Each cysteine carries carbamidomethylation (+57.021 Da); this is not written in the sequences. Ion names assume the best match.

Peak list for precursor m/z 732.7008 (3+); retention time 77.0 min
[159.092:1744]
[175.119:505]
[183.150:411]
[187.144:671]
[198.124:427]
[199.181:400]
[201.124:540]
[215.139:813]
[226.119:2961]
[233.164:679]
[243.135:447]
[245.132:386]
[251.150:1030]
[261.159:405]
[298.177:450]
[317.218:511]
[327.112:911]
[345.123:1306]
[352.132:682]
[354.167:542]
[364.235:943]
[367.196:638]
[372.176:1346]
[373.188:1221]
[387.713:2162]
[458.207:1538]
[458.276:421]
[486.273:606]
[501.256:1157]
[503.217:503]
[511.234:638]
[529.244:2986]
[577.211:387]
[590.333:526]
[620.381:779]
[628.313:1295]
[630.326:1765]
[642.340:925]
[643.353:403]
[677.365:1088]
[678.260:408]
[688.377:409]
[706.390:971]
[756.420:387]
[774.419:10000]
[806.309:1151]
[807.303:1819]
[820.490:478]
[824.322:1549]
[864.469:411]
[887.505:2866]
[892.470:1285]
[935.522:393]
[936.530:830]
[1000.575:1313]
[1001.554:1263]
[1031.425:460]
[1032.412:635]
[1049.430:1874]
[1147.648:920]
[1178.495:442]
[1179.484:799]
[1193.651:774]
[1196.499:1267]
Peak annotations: 317.218 = y3 +AVK, 590.333 = y5 +CI, 677.365 = y6 +S, 774.419 = y7 +P, 387.713 = y7^2, 887.505 = y8 +I, 1000.575 = y9 +I, 1147.648 = y10 +F, 352.132 = b3 +MGY, 824.322 = b8, 1049.430 = b10 +PQ, 1196.499 = b11 +F, 756.420 = y7-H2O, 577.211 = b6-NH3, 678.260 = b7-NH3, 806.309 = b8-H2O, 807.303 = b8-NH3, 1031.425 = b10-H2O, 1032.412 = b10-NH3, 1178.495 = b11-H2O, 1179.484 = b11-NH3, 198.124 = internal PQ-CO, 226.119 = internal PQ, 233.164 = internal FI-CO, 261.159 = internal FI, 298.177 = internal IPS, 327.112 = internal PSC-H2O, 345.123 = internal PSC, 373.188 = internal PQF, 458.207 = internal IPSC, 486.273 = internal PQFI, 529.244 = internal PSCIA, 628.313 = internal PSCIAV
Sequences that fit:
#1 MGYAGNTEPQFIIPSCIAVK: 90%
PTMs: only the fixed ones | Molecular formula: C98H154N24O29S2 | Cleavages seen: 9 of 19 | Protein: Actin-related protein 3 (DPMN_061012, A0A9D4C722) | Location: 19-38 | Observed mass: 2195.081 Da | Residues the ladder does not order: M1-Y3, A4-E8, P9-Q10, C16-I17, A18-K20

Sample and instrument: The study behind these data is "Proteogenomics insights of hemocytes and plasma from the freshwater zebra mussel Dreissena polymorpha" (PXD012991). Organism: Dreissena polymorpha. The digestion used trypsin. Source instrument: Q Exactive.